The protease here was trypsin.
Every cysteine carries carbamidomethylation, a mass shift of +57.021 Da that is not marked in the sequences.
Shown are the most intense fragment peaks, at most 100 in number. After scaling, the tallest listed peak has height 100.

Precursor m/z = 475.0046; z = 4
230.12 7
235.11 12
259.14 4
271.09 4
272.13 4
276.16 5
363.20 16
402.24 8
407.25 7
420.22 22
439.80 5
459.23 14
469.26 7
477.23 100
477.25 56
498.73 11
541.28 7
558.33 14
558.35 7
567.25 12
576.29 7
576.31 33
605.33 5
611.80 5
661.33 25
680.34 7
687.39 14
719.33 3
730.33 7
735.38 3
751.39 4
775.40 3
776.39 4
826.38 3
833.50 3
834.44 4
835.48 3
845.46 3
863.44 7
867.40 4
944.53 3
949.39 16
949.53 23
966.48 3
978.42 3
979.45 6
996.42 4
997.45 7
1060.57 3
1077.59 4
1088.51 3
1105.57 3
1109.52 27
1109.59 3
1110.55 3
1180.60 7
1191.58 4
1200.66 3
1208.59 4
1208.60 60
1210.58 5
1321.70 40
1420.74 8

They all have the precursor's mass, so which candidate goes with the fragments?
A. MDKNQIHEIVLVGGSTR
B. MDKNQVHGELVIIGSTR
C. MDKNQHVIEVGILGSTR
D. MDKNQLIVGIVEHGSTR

Select A (MDKNQIHEIVLVGGSTR).

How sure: 99%
Identified fragments:
230.12 → y5-H2O^2
259.14 → y2-NH3
276.16 → y2
363.20 → y3
420.22 → y4
459.23 → y5-H2O
477.23 → y5
498.73 → b8^2
541.28 → b15^3
576.31 → y6
867.40 → b7
978.42 → b8-H2O
979.45 → b8-NH3
1109.52 → b9
1180.60 → a10
1191.58 → b10-NH3
1208.60 → b10
1321.70 → b11
1420.74 → b12